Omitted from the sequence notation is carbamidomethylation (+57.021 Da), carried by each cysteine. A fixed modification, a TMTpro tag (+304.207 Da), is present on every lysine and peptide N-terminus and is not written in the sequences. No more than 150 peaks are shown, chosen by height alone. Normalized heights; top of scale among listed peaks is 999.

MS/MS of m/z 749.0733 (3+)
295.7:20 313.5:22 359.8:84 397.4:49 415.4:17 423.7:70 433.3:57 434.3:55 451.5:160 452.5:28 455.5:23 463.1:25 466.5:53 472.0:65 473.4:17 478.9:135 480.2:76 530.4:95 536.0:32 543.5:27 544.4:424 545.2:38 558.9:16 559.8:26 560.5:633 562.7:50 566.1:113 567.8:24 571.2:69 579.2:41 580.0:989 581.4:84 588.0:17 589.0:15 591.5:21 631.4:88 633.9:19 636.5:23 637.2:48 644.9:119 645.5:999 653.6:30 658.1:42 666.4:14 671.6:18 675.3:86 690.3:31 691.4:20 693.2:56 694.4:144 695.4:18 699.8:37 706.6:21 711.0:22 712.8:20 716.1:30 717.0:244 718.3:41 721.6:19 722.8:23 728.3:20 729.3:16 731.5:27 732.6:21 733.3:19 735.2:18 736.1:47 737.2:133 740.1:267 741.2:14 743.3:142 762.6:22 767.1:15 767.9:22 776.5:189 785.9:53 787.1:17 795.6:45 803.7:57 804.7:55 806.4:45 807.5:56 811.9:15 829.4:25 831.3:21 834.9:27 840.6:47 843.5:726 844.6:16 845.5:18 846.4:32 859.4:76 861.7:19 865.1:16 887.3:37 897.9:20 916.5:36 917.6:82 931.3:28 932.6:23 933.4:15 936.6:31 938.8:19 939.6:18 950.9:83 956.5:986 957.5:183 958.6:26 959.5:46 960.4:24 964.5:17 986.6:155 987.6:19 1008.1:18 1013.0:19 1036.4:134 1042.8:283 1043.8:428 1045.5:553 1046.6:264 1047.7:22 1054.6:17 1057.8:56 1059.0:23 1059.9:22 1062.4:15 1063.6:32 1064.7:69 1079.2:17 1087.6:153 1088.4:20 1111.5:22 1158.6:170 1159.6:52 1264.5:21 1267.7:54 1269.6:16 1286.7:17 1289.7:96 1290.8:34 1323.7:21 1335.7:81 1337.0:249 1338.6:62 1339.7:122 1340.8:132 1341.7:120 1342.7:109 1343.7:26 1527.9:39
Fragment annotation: {"359.8": "b3^2", "433.3": "a1", "478.9": "y9^2", "544.4": "y10^2 or b6^2", "560.5": "y5", "580.0": "y11^2 or b7^2", "645.5": "b8^2", "675.3": "y6", "694.4": "b9^2", "743.3": "parent-H2O^3", "785.9": "b11^2", "843.5": "b12^2", "846.4": "b4", "859.4": "y8", "950.9": "b14^2", "956.5": "y9", "957.5": "y9+i", "959.5": "b5", "960.4": "b5+i", "986.6": "b15^2", "1036.4": "b16^2", "1087.6": "y10 or b6", "1158.6": "y11 or b7", "1286.7": "y12", "1289.7": "b8", "1290.8": "b8+i", "1527.9": "y14"}
Proposed peptide: RQEQIQAMPLADSQAVR (99%)
Modified residues: only the fixed ones | Molecular formula: C88[13C]7H162N28[15N]2O30S | Monoisotopic mass: 2244.1969 Da | Explained intensity: 49% | Bond coverage: 10 of 16 | Source protein: Plectin (PLEC, Q15149) | Protein positions: 1366-1382 | Protein's organism: Homo sapiens | Observed mass: 2244.198 Da

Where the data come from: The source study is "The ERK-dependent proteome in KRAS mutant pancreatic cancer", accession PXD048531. This sample is of Homo sapiens origin. Experimental condition: material: cultured cells; health: pancreatic ductal adenocarcinoma (KRAS mutant); extract: total peptides (global proteome); multiplexed conditions: SCH772984 1 uM vs vehicle (DMSO), 1 h and 24 h; fraction: 16. The proteins were cleaved with trypsin. Tandem mass spectra were obtained on Orbitrap Fusion Lumos by means of CID fragmentation. Fragment masses are of low resolution, good to about 0.5 m/z.